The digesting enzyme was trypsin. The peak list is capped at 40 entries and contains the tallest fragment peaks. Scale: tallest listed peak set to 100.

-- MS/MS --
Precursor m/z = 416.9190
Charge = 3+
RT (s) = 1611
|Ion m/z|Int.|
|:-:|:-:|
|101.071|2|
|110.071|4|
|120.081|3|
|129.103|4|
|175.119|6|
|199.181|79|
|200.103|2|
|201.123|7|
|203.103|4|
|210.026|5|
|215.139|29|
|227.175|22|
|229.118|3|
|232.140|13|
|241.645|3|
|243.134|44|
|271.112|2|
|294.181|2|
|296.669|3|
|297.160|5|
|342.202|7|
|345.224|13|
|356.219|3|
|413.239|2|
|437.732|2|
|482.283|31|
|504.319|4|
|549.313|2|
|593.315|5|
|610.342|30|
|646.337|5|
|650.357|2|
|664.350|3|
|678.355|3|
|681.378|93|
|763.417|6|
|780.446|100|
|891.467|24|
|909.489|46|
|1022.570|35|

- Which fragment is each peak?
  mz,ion
175.119,y1
232.140,y2
345.224,y3
482.283,y4
241.645,y4^2+
610.342,y5
681.378,y6
780.446,y7
909.489,y8
1022.570,y9
227.175,b2
593.315,y5-NH3
297.160,y5-NH3^2+
664.350,y6-NH3
763.417,y7-NH3
199.181,a2
200.103,internal AQ
201.123,internal EV-CO
215.139,internal LE-CO
229.118,internal EV
243.134,internal LE
342.202,internal LEV
356.219,internal ILE
413.239,internal LEVA
101.071,Q immonium
110.071,H immonium

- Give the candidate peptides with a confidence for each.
  LILEVAQHLGR 0.99